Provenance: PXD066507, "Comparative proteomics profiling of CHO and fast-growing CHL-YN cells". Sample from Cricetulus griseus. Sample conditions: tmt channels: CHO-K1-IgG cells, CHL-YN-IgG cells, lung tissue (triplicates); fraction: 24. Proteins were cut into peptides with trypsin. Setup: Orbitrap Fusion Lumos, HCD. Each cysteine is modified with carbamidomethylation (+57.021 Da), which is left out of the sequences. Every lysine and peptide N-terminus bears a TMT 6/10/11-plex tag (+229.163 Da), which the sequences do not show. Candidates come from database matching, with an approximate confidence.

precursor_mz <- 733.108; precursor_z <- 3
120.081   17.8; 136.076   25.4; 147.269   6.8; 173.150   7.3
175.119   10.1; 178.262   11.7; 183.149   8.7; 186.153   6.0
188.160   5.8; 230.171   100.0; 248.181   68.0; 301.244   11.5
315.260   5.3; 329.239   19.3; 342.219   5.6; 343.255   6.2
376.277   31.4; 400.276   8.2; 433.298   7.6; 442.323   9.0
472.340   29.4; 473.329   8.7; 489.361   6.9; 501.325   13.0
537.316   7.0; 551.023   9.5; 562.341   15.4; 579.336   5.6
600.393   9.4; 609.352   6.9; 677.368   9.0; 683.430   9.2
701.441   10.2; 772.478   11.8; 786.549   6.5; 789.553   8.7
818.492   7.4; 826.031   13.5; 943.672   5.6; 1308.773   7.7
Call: VYSILGSTLKN(+0.98)EGK (good, 90%)
Elemental formula: C91[13C]12H172N19[15N]3O29
Calculated mass: 2196.2974 Da
Explained intensity: 41%
Backbone bonds with an ion: 6 of 13
Measured neutral mass: 2196.302 Da
Order taken from the database: Y2-S3, I4-K10
What each peak is: 376.277 (y1) | 433.298 (y2) | 562.341 (y3) | 677.368 (y4) | 329.239 (b1) | 579.336 (b3) | 818.492 (b11++) | 301.244 (a1) | 136.076 (imm Y) | 230.171 (whole tag)